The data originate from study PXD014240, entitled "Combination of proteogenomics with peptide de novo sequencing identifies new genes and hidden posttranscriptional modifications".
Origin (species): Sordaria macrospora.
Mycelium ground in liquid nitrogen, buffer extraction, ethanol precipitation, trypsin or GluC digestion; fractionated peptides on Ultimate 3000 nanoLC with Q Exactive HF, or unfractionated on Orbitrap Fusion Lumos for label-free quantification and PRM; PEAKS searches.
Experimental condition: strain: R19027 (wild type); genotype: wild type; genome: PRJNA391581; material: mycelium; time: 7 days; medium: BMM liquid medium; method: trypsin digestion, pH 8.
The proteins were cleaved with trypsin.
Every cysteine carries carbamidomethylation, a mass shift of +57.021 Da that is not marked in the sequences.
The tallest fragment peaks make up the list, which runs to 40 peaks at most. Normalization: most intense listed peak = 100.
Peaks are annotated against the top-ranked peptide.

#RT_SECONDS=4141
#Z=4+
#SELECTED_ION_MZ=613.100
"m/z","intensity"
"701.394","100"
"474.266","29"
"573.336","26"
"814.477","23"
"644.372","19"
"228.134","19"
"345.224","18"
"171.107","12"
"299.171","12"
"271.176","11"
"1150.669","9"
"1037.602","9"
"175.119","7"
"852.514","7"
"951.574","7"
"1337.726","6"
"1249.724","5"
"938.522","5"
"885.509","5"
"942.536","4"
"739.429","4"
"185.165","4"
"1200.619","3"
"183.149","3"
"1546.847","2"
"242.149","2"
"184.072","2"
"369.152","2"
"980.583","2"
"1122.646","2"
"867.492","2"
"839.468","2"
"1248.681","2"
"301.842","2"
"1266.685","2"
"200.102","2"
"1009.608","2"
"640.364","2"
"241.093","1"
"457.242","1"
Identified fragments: 701.394 y7, 474.266 y4, 573.336 y5, 814.477 y8, 644.372 y6, 228.134 b3, 345.224 y3, 299.171 b4, 271.176 y2-NH3, 1037.602 b11, 175.119 y1, 938.522 b10, 885.509 y9, 942.536 y10, 1546.847 b18-H2O, 242.149 int(GAL), 839.468 b9, 200.102 int(AGA), 1009.608 a11, 640.364 int(PLSDKV), 457.242 y4-NH3
Proposed peptide: VAGAPLSDKVVIVGGGSGALGAVEGLR - 0.99
Formula: C107H185N31O34 | Theoretical neutral mass: 2448.3700 Da | Explained intensity: 80% | Backbone bonds with an ion: 14 of 26 | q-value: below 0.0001 | Protein: Rieske domain-containing protein (SMACR_09295, A0A8S9A1D5) | Organism: Sordaria macrospora | Observed mass: 2448.371 Da | Residues whose order the peaks leave open: V1-G3, P5-K9, I12-S17, G25-L26